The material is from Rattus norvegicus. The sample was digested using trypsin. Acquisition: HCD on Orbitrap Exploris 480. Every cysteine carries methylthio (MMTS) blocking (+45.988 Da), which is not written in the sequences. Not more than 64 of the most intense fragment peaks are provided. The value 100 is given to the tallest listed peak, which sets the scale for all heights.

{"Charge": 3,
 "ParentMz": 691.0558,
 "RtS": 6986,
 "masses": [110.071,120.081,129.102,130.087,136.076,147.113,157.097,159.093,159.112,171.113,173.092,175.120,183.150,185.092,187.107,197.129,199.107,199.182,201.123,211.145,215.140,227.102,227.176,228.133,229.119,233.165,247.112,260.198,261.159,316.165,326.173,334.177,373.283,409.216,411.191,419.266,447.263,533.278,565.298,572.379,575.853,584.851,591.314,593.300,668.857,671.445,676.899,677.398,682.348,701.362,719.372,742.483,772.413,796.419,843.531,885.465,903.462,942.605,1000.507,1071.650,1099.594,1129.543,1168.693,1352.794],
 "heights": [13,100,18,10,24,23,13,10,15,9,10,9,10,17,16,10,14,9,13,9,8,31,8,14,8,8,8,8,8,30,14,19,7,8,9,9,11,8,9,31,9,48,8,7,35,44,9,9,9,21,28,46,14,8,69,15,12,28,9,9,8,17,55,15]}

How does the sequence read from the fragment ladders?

The precursor sits at m/z 691.0558 with charge 3+, so the neutral mass is 2070.146 Da.

For the y series, read from the C-terminus and start from water plus a proton (19.018):
y1 147.113: +128.095 = K
y2 260.198: +113.085 = L/I
y3 373.283: +113.085 = L/I
y5 572.379: +199.096 = possibly A + Q
y6 671.445: +99.066 = V
y7 742.483: +71.038 = A
y8 843.531: +101.048 = T
y9 942.605: +99.074 = V
y10 1071.650: +129.045 = E
y11 1168.693: +97.043 = P
y13 1352.794: +184.101 = possibly P + S
Mass difference, last y ion to MH+: 718.36 = a stretch that the mass alone does not identify

In the b series, reading runs from the N-terminus and begins at a proton (1.007):
b2 187.107: +186.100 = possibly S + V
b3 334.177: +147.070 = F
b4 447.263: +113.086 = L/I
b6 591.314: +144.051 = possibly G + S
b7 719.372: +128.058 = Q
b9 903.462: +184.090 = possibly P + S
b10 1000.507: +97.045 = P
b11 1129.543: +129.036 = E

The steps fix [186.100 Da]FL[144.051 Da]Q[184.090 Da]PEVTAV[199.096 Da]LLK, where a mass stands for residues that they leave open. Mass does not tell L from I, so L stands for either.

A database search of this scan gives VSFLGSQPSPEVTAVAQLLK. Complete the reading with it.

VS accounts for the 186.100 gap (calc. 186.100).
GS accounts for the 144.051 gap (calc. 144.053).
PS accounts for the 184.090 gap (calc. 184.085).
AQ accounts for the 199.096 gap (calc. 199.096).
Peptide mass: 2070.136 Da (calculated).

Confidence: 0.99
Ions assigned: 120.081 = imm. F; 129.102 = y1-18; 130.087 = y1-17; 147.113 = y1; 157.097 = int(PS-28); 159.112 = a2; 171.113 = int(LG); 173.092 = int(TA); 185.092 = int(PS); 187.107 = b2; 199.107 = int(PE-28); 199.182 = int(LL-28); 201.123 = int(VT); 227.102 = int(PE); 227.176 = int(LL); 229.119 = int(EV); 233.165 = int(FL-28); 260.198 = y2; 261.159 = int(FL); 316.165 = b3-18; 326.173 = int(PEV); 334.177 = b3; 373.283 = y3; 411.191 = int(PSPE); 419.266 = a4; 447.263 = b4; 572.379 = y5; 575.853 = y11-18(2+); 584.851 = y11(2+); 591.314 = b6; 671.445 = y6; 676.899 = y13(2+); 677.398 = y13(2+) iso1; 701.362 = b7-18; 719.372 = b7; 742.483 = y7; 843.531 = y8; 903.462 = b9; 942.605 = y9; 1000.507 = b10; 1071.650 = y10; 1129.543 = b11; 1168.693 = y11; 1352.794 = y13